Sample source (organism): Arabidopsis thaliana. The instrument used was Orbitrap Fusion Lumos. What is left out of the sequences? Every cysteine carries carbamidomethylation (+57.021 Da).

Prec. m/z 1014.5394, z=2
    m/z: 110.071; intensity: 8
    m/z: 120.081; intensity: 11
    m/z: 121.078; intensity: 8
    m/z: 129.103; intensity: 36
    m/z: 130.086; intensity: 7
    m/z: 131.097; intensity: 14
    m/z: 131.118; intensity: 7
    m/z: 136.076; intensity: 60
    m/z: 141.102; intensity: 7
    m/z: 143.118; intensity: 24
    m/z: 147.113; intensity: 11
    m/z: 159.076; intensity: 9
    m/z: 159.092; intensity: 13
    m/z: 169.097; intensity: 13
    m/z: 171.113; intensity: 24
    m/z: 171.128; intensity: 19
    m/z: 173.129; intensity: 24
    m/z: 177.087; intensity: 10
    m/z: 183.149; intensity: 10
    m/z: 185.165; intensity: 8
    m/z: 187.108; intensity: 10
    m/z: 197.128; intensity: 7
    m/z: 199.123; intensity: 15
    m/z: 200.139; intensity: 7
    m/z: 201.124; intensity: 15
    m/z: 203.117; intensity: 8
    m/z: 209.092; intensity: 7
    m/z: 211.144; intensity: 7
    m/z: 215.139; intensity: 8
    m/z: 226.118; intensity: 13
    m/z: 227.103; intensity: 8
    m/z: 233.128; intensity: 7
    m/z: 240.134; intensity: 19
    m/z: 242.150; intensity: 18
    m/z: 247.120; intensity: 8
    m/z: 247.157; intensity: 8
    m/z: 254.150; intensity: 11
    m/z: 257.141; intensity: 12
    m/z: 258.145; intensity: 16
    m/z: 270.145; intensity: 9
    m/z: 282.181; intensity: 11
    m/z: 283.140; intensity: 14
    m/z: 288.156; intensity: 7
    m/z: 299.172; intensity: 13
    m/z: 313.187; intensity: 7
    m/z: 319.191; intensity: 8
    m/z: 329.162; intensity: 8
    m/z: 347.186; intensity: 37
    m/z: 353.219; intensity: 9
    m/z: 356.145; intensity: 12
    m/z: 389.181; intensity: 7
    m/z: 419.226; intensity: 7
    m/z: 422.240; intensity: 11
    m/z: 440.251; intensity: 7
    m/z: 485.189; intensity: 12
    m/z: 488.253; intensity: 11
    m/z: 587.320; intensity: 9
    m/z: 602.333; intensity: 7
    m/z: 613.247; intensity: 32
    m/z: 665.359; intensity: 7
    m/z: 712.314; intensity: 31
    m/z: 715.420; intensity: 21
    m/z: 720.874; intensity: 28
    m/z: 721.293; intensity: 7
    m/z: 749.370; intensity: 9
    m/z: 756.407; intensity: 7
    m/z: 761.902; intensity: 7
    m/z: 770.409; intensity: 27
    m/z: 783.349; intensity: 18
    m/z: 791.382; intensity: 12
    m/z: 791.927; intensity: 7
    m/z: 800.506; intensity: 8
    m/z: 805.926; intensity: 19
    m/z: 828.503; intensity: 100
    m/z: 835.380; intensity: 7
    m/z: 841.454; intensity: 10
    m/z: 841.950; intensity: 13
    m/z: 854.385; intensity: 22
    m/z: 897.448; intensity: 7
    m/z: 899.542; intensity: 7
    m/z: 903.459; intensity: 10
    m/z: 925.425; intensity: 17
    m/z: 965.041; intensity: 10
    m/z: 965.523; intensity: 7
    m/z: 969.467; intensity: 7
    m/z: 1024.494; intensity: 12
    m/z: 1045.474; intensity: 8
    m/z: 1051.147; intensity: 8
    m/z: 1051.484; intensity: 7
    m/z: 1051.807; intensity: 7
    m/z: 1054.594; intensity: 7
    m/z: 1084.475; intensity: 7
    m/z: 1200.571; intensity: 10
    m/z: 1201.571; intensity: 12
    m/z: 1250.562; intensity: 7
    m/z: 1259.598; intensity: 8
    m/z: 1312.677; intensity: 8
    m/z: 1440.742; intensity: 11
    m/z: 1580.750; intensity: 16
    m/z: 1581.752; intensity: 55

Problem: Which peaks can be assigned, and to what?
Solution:
y2-H2O 159.076
y2 177.087
internal-VAA 242.150
y3-H2O 258.145
internal-QVA 299.172
internal-VAAA 313.187
internal-PEE 356.145
internal-PEEE 485.189
internal-CTLL 488.253
b5 602.333
internal-PEEEQ 613.247
internal-PEEEQV 712.314
b6 715.420
b12^2 720.874
b13-NH3^2 761.902
b13^2 770.409
a7 800.506
b14^2 805.926
b7 828.503
b15^2 841.454
b15^2 iso1 841.950
b9 1054.594
y12 1200.571
y12 iso1 1201.571
b11 1312.677
b12 1440.742

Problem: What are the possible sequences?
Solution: KLVCTLLPEEEQVAAAVSA
Conf.: 0.99